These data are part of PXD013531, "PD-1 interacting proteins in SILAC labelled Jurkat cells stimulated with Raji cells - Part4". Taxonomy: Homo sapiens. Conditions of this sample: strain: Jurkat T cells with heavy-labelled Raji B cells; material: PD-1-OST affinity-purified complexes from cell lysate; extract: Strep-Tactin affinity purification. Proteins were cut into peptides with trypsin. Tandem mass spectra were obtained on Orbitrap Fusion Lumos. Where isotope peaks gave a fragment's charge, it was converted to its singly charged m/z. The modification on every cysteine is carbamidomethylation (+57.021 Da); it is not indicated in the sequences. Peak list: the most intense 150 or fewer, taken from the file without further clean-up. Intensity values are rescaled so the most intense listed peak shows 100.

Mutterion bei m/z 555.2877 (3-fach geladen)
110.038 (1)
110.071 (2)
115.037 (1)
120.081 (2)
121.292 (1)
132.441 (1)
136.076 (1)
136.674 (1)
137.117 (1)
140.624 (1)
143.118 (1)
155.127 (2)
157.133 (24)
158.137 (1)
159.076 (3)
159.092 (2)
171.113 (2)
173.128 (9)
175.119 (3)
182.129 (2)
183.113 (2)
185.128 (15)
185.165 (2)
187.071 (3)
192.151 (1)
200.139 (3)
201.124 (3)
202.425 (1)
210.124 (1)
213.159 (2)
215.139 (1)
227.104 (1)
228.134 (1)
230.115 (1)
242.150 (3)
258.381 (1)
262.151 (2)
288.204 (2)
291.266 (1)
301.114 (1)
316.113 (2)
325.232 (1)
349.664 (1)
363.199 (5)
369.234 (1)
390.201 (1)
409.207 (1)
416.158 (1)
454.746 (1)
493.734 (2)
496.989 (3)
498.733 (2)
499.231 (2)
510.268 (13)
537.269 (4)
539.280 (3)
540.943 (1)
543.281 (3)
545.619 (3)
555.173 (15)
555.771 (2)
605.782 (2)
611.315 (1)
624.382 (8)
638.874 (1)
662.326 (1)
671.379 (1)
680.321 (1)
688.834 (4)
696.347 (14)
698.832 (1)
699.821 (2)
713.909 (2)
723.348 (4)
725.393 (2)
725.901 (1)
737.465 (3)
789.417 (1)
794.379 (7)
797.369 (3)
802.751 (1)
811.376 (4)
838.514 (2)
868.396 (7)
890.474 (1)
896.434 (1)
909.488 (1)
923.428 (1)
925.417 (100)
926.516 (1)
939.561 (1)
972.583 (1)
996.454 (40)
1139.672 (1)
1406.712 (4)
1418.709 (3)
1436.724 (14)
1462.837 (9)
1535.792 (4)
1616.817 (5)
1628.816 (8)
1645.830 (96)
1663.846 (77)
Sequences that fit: no reliable match
Observed mass: 1662.841 Da